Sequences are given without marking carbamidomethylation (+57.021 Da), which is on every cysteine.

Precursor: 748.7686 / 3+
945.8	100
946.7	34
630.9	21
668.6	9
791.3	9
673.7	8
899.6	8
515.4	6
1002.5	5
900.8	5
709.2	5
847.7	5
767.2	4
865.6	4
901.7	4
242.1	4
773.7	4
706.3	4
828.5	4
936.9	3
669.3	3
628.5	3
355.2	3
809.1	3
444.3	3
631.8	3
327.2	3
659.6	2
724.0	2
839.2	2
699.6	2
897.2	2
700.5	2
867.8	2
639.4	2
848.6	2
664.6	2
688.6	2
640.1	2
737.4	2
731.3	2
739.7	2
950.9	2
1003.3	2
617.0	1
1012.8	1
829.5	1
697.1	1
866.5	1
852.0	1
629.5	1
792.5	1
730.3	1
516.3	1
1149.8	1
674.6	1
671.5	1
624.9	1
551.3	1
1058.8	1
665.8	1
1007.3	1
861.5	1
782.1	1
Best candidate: GALLPVLSTDKHLAEALAVIGR
P(correct): 99%
Elemental formula: C101H174N28O29
Calculated monoisotopic mass: 2243.3002 Da
Precursor error: -7.2 ppm
Backbone bonds with an ion: 11 of 21
Organism: Chlamydomonas reinhardtii
Residues whose order the peaks leave open: G1-L3, S8-L13, V19-R22
Ion assignments:
b3	242.1
b4	355.2
y4	444.3
y5	515.4
y5 13C	516.3
y6	628.5
y6 13C	629.5
y19+++	668.6
b13++	673.7
y7	699.6
b14++	709.2
b15++	773.7
y15++	791.3
b16++	809.1
y8	828.5
y8 13C	829.5
y16++	847.7
b17++	865.6
y17++	897.2
y9	899.6
y18++	945.8

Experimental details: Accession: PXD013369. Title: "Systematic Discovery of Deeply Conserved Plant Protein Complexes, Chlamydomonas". The sample was obtained from Chlamydomonas reinhardtii. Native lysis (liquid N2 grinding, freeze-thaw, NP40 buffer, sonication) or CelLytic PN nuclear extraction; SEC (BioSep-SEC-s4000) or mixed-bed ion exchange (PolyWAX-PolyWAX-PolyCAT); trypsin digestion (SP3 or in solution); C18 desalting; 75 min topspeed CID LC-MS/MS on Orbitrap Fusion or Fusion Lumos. Sample details: run type: fraction series; strain: UTEX 2337 (cell wall-less); material: whole cells; extract: nuclear extract (CelLytic PN kit); method: size exclusion fractionation (BioSep-SEC-s4000), Orbitrap Fusion; fraction: 34. Enzyme: trypsin. Fragment tolerance: 0.5 m/z.